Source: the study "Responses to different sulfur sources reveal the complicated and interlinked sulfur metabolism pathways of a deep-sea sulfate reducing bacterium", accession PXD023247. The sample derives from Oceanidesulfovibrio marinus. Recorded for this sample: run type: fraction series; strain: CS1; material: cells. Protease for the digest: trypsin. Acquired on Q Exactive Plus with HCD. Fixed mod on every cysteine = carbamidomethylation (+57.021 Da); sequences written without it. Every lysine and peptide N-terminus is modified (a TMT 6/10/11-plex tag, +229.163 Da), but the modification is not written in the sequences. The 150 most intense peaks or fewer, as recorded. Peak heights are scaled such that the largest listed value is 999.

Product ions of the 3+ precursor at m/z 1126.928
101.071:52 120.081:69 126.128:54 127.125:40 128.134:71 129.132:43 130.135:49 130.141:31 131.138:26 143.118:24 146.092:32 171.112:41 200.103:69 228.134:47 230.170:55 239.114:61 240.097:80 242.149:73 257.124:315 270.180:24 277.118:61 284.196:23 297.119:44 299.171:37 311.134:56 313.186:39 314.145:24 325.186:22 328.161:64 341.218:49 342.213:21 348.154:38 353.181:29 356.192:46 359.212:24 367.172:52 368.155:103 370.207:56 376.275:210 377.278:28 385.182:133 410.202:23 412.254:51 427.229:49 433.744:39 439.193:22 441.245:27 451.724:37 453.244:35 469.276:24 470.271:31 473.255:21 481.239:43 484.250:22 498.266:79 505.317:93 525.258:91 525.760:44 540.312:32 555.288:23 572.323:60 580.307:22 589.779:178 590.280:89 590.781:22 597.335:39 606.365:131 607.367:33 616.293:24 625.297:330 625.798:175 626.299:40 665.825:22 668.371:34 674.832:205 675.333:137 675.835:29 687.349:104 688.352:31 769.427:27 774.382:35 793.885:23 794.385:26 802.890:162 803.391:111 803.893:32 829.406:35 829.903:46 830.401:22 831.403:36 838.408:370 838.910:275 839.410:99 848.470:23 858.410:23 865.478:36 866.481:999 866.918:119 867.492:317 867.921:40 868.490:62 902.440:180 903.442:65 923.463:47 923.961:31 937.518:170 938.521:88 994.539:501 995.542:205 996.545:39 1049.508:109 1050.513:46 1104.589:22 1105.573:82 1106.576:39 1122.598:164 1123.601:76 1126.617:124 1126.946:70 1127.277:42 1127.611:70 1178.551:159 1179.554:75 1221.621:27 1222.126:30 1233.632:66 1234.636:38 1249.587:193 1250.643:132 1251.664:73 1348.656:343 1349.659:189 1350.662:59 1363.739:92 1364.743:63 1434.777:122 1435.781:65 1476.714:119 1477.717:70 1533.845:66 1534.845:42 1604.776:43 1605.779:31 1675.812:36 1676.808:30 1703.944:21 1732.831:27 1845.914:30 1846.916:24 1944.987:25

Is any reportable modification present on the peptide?
No, there is none to report.

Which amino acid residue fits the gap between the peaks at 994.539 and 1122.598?
The difference is 128.059, which corresponds to glutamine (Q), residue mass 128.059.

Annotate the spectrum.
376.275 (y1 +K); 505.317 (y2 +E); 606.365 (y3 +T); 769.427 (y4 +Y); 866.481 (y5 +P); 433.744 (y5 2+); 937.518 (y6 +A); 994.539 (y7 +G); 1122.598 (y8 +Q); 1363.739 (y10 +LQ); 1434.777 (y11 +A); 1533.845 (y12 +V); 1703.944 (y14 +GI); 359.212 (b1 +E); 473.255 (b2 +N); 572.323 (b3 +V); 687.349 (b4 +D); 774.382 (b5 +S); 831.403 (b6 +G); 902.440 (b7 +A); 1049.508 (b8 +F); 1178.551 (b9 +E); 1249.587 (b10 +A); 1348.656 (b11 +V); 1476.714 (b12 +Q); 1604.776 (b13 +Q); 1675.812 (b14 +A); 1732.831 (b15 +G); 1845.914 (b16 +I); 1944.987 (b17 +V); 848.470 (y5-H2O); 1104.589 (y8-H2O); 1105.573 (y8-NH3); 1233.632 (y9-NH3); 143.118 (internal-AV-CO); 171.112 (internal-AV); 200.103 (internal-QA); 228.134 (internal-VQ); 242.149 (internal-LQ); 257.124 (internal-QQ); 270.180 (internal-GIV); 277.118 (internal-FE); 284.196 (internal-IVA); 299.171 (internal-AVQ); 313.186 (internal-ALQ); 314.145 (internal-QQG); 328.161 (internal-QQA); 341.218 (internal-AGIV); 348.154 (internal-AFE); 356.192 (internal-VQQ); 370.207 (internal-LQQ); 385.182 (internal-QQAG); 412.254 (internal-VALQ); 427.229 (internal-AVQQ); 441.245 (internal-ALQQ); 101.071 (Q immonium); 120.081 (F immonium); 230.170 (cleaved tag); 126.128 (reporter ion); 127.125 (reporter ion); 128.134 (reporter ion); 129.132 (reporter ion); 130.135 (reporter ion); 130.141 (reporter ion); 131.138 (reporter ion); 377.278 (y1 iso1); 607.367 (y3 iso1); 688.352 (b4 iso1); 867.492 (y5 iso1); 868.490 (y5 iso2); 903.442 (b7 iso1); 938.521 (y6 iso1); 995.542 (y7 iso1); 996.545 (y7 iso2); 1050.513 (b8 iso1); 1106.576 (y8-NH3 iso1); 1123.601 (y8 iso1); 1179.554 (b9 iso1); 1234.636 (y9-NH3 iso1); 1349.659 (b11 iso1); 1350.662 (b11 iso2); 1364.743 (y10 iso1); 1435.781 (y11 iso1); 1477.717 (b12 iso1); 1534.845 (y12 iso1); 1605.779 (b13 iso1); 1676.808 (b14 iso1); 1846.916 (b16 iso1)

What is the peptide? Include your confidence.
ENVDSGAFEAVQQAGIVALQQGAPYTEK
Confidence in the match: 99%

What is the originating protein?
Aminotransferase (DQK91_06245, A0A6P1ZI72), residues 270 to 297.

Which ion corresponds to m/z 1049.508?
m/z 1049.508 represents b8, namely the first 8 residues (ENVDSGAF), charge 1+.